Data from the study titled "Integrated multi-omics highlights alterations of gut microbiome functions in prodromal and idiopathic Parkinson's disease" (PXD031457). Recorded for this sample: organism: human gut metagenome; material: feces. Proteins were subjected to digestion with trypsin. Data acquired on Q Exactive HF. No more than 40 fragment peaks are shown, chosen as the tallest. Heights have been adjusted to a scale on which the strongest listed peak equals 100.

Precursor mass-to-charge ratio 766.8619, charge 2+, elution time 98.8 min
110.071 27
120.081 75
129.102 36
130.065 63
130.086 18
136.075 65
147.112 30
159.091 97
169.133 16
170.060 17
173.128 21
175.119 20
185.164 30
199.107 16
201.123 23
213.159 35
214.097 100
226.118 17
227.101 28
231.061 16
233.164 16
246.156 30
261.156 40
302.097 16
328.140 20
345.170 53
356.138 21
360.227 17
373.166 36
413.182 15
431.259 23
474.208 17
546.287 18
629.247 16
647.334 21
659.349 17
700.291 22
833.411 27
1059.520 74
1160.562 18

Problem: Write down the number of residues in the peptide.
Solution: Peptide length = 12 residues.

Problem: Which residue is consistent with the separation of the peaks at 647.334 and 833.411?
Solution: It works out to 186.077, which fits tryptophan (W) (residue mass 186.079).

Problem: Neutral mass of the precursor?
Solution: From (m/z − 1.00728) × 2 we get 1531.709 Da.

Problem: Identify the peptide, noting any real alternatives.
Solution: WWTPEWTDAVNK - 99%

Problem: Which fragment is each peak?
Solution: [(129.102, "y1-18"), (130.086, "y1-17"), (147.112, "y1"), (159.091, "W immonium"), (261.156, "y2"), (345.170, "a2"), (360.227, "y3"), (373.166, "b2"), (413.182, "PEW internal"), (431.259, "y4"), (474.208, "b3"), (546.287, "y5"), (647.334, "y6"), (700.291, "PEWTDA internal"), (833.411, "y7"), (1059.520, "y9"), (1160.562, "y10")]

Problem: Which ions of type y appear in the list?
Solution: y1, y2, y3, y4, y5, y6, y7, y9 and y10.

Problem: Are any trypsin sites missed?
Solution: None were missed.

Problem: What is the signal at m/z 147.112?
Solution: Ion y1 is the peak at m/z 147.112: the last residue (K), charge 1+.